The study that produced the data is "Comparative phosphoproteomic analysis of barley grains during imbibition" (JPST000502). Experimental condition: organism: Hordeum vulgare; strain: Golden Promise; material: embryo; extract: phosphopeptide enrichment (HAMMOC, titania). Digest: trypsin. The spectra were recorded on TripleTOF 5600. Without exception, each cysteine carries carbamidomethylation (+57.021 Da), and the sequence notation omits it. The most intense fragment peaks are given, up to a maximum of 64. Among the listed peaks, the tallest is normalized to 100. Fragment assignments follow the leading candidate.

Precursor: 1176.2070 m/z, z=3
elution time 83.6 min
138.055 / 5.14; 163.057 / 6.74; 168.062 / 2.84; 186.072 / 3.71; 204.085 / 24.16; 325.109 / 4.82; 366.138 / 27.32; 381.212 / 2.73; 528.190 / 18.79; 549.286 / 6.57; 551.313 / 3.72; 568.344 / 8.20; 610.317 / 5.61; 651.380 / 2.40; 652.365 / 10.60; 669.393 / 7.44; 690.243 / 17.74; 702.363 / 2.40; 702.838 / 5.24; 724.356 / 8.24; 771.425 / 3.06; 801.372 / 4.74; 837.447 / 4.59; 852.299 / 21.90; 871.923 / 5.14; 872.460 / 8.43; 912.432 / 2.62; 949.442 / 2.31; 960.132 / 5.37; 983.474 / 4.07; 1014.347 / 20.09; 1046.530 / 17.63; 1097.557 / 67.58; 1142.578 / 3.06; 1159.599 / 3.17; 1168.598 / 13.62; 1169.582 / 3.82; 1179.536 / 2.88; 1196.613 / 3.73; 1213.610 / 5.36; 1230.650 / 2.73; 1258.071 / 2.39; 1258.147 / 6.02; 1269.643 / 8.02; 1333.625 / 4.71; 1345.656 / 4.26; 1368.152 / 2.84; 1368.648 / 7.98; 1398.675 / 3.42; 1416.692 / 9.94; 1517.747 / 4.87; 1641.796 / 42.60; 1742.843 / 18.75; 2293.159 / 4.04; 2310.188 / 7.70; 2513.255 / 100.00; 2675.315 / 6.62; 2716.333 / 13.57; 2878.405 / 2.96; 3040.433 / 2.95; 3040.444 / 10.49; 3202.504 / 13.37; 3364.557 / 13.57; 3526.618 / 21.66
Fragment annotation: [(138.055, "oxonium HexNAc fragment"), (204.085, "oxonium HexNAc"), (366.138, "oxonium HexHexNAc"), (381.212, "y3"), (528.190, "oxonium Hex2HexNAc"), (549.286, "y9^2"), (551.313, "b6-NH3"), (568.344, "b6"), (610.317, "y5"), (651.380, "b7-H2O"), (652.365, "b7-NH3"), (669.393, "b7"), (724.356, "y6"), (837.447, "y7"), (871.923, "y16^2"), (960.132, "Y3^3"), (983.474, "y8-NH3"), (1097.557, "y9"), (1142.578, "b12"), (1168.598, "y10"), (1196.613, "b13-NH3"), (1213.610, "b13"), (1269.643, "y11"), (1641.796, "y15"), (1742.843, "y16"), (2310.188, "Y0"), (2513.255, "Y1"), (2716.333, "Y2"), (2878.405, "Y3"), (3040.444, "Y4"), (3202.504, "Y5"), (3526.618, "precursor")]
Assignment: VAVAN(+1216.42)ITPGSMTAPYLNTQSFK - 90%
Molecular formula: C149H240N28O67S
Calculated mass: 3525.5954 Da
Explained intensity: 70%
Backbone bonds with an ion: 9 of 21
Measured neutral mass: 3525.599 Da
Order not fixed by the main ion series: V1-I6, P8-M11, P14-Y15, T18-Q19, S20-K22